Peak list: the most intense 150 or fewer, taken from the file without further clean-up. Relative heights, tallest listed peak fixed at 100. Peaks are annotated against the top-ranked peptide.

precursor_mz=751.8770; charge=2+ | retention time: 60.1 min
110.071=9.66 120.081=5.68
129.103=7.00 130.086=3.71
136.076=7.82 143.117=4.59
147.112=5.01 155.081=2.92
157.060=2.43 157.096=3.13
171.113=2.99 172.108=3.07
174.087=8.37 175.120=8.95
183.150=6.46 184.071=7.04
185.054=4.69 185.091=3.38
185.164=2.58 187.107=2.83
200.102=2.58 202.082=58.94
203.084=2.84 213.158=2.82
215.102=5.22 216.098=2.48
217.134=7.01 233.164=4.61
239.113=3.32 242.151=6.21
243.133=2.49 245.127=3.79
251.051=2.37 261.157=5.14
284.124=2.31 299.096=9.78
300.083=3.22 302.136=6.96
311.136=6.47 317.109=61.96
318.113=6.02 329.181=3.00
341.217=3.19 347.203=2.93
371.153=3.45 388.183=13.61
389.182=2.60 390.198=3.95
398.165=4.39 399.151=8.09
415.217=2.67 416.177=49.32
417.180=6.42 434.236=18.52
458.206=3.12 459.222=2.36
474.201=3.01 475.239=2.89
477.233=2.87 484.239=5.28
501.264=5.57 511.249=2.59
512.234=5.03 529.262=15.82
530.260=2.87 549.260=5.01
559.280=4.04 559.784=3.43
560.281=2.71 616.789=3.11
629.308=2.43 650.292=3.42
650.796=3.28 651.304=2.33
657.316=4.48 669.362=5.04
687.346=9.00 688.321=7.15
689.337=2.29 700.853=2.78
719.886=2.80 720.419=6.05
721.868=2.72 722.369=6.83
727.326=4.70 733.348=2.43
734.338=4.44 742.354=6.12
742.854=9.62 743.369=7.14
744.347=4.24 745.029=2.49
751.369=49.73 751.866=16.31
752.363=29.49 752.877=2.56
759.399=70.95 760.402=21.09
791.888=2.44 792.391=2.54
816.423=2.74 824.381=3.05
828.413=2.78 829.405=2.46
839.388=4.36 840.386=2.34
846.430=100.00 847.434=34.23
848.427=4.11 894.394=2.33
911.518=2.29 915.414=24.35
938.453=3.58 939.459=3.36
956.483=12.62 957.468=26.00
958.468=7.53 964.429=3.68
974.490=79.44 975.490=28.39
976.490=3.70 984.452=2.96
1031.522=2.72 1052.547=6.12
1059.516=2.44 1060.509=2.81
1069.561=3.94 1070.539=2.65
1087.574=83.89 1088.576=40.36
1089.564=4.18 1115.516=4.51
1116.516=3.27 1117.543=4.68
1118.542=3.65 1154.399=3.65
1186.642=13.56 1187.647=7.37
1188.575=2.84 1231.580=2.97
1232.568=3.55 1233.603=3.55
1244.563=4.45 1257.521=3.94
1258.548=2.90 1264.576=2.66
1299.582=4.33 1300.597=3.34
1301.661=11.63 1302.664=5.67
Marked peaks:
  157.096 SP-CO internal
  174.087 a2
  175.120 y1
  184.071 b2-H2O
  185.054 b2-NH3
  185.091 SP internal
  185.164 VL-CO internal
  187.107 DV-CO internal
  202.082 b2
  203.084 b2 isotope
  213.158 VL internal
  215.102 DV internal
  216.098 QS internal
  242.151 LQ internal
  284.124 SDV-H2O internal
  299.096 b3-H2O
  300.083 b3-NH3
  302.136 SDV internal
  317.109 b3
  318.113 b3 isotope
  329.181 LQS internal
  341.217 VLQ internal
  347.203 y3
  388.183 a4
  398.165 b4-H2O
  399.151 b4-NH3
  415.217 SDVL internal
  416.177 b4
  417.180 b4 isotope
  434.236 y4
  501.264 a5
  511.249 b5-H2O
  512.234 b5-NH3
  529.262 b5
  530.260 b5 isotope
  549.260 y5
  657.316 b6
  727.326 b7-NH3
  743.369 precursor-NH3 2+
  744.347 b7
  759.399 y7
  760.402 y7 isotope
  824.381 b8-NH3
  828.413 y8-H2O
  829.405 y8-NH3
  846.430 y8
  847.434 y8 isotope
  956.483 y9-H2O
  957.468 y9-NH3
  958.468 y9-NH3 isotope
  974.490 y9
  975.490 y9 isotope
  976.490 y9 2nd isotope
  1069.561 y10-H2O
  1070.539 y10-NH3
  1087.574 y10
  1088.576 y10 isotope
  1186.642 y11
  1187.647 y11 isotope
  1301.661 y12
  1302.664 y12 isotope
Plausible peptides:
1. NSDVLQSPLDSTAR (firm, 99%)
Modified residues: none
Molecular formula: C61H103N19O25
Calculated mass: 1501.7372 Da
Error: +1.5 ppm
Explained intensity: 67%
Bond coverage: 10 of 13
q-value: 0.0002
Protein match: procollagen galactosyltransferase (Colgalt1, A6K9X0)
Location: 601-614
Taxon: Rattus norvegicus
Precursor neutral mass: 1501.739 Da
Residues whose order the peaks leave open: N1-S2, P8-L9, T12-A13

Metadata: Derived from Rattus norvegicus. Recorded for this sample: strain: BXH6 recombinant inbred; material: liver; genotype: wild type. Digestion: trypsin. These are HCD spectra acquired on Orbitrap Exploris 480.